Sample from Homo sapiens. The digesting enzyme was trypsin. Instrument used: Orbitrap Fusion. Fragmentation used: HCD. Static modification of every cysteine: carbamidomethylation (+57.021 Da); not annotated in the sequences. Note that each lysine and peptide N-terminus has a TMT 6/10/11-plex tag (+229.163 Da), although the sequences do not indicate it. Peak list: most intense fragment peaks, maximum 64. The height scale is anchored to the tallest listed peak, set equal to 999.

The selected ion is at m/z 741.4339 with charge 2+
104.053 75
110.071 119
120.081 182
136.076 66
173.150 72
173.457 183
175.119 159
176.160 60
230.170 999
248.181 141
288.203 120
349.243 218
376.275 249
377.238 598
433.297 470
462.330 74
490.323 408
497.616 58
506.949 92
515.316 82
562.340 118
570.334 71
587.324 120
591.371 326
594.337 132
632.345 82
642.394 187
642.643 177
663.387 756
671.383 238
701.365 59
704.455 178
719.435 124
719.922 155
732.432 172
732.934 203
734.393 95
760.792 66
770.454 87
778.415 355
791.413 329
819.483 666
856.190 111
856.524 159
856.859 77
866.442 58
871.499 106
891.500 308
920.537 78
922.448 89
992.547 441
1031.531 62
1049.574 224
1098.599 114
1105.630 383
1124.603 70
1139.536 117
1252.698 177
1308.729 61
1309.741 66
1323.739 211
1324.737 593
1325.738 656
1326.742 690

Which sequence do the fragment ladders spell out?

Precursor m/z 741.4339 at 2+ works out to 1480.853 Da neutral mass.

Here is the y series, read from the C-terminus and starting from water plus a proton (19.018):
y1 376.275: +357.257 = K(+229.16)
y2 433.297: +57.022 = G
y3 562.340: +129.043 = E
y4 663.387: +101.047 = T
y5 778.415: +115.028 = D
y6 891.500: +113.085 = L/I
y7 992.547: +101.047 = T
y8 1105.630: +113.083 = L/I
Last y -> MH+ (whole peptide): 376.23 = F with the terminal +229.16

b ladder (N-terminus first), start = proton (1.007):
b1 377.238: +376.231 = F with the terminal +229.16
b2 490.323: +113.085 = L/I
b3 591.371: +101.048 = T
b4 704.455: +113.084 = L/I
b5 819.483: +115.028 = D
b6 920.537: +101.054 = T
b7 1049.574: +129.037 = E
MH+ minus water minus the last b ion: 414.28 = a gap (could be G + K(+229.16), in either order)

Sequence matched: FLTLDTEGK (theoretical mass 1480.854 Da). Caveat: nothing in these steps tells L from I.

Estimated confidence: 99%
Labelled peaks: y(1) at 376.275, y(2) at 433.297, y(3) at 562.340, y(4) at 663.387, y(5) at 778.415, y(6) at 891.500, y(7) at 992.547, y(8) at 1105.630, b(1) at 377.238, b(2) at 490.323, b(3) at 591.371, b(4) at 704.455, b(5) at 819.483, b(6) at 920.537, b(7) at 1049.574, a(1) at 349.243, a(2) at 462.330, parent-H2O(2+) at 732.432, imm. F at 120.081, tag ion at 230.170, parent-H2O(2+) isotope at 732.934